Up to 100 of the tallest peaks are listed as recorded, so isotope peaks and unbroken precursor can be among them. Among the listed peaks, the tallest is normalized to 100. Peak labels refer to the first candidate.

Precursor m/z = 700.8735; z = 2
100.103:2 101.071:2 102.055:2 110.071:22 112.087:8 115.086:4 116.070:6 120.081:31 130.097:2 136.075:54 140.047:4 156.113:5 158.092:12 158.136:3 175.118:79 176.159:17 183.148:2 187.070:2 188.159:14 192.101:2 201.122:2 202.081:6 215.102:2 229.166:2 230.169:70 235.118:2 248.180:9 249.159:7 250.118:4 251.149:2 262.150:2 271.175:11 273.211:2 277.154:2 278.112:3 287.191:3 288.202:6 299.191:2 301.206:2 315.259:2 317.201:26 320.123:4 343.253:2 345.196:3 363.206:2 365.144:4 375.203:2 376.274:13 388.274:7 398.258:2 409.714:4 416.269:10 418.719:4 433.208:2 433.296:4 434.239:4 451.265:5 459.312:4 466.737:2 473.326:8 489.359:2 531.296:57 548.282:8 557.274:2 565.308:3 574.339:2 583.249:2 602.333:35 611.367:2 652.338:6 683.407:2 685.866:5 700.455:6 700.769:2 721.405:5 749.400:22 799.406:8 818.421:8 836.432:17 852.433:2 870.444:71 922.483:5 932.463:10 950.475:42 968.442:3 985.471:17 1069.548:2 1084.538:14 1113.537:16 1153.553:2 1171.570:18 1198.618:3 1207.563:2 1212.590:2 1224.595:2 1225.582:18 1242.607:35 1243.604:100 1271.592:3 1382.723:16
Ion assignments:
175.118	y1 +R
288.202	y2 +L
451.265	y3 +Y
565.308	y4 +N
652.338	y5 +S
799.406	y6 +F
870.444	y7 +A
985.471	y8 +D
1084.538	y9 +V
317.201	b1 +[TMT6plex]-S
416.269	b2 +V
531.296	b3 +D
602.333	b4 +A
749.400	b5 +F
836.432	b6 +S
950.475	b7 +N
1113.537	b8 +Y
158.092	y1-NH3
271.175	y2-NH3
434.239	y3-NH3
548.282	y4-NH3
852.433	y7-H2O
968.442	y8-NH3
398.258	b2-H2O
818.421	b6-H2O
932.463	b7-H2O
388.274	a2
574.339	a4
721.405	a5
922.483	a7
187.070	internal DA
202.081	internal SN
215.102	internal VD
249.159	internal YL-CO
250.118	internal NY-CO
277.154	internal YL
278.112	internal NY
365.144	internal SNY
433.208	internal VDAF
112.087	imm(R-NH3)
120.081	imm(F)
136.075	imm(Y)
230.169	intact tag
Putative peptide: [TMT6plex]-SVDAFSNYLR 0.99
Molecular formula: C60[13C]4H98N15[15N]O19; Error: +1.8 ppm; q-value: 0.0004

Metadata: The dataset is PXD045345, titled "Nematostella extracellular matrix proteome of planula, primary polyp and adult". Sample species: Nematostella vectensis. Experimental condition: material: decellularized mesoglea (extracellular matrix). Proteins were digested with trypsin. Tandem mass spectra were obtained on Q Exactive.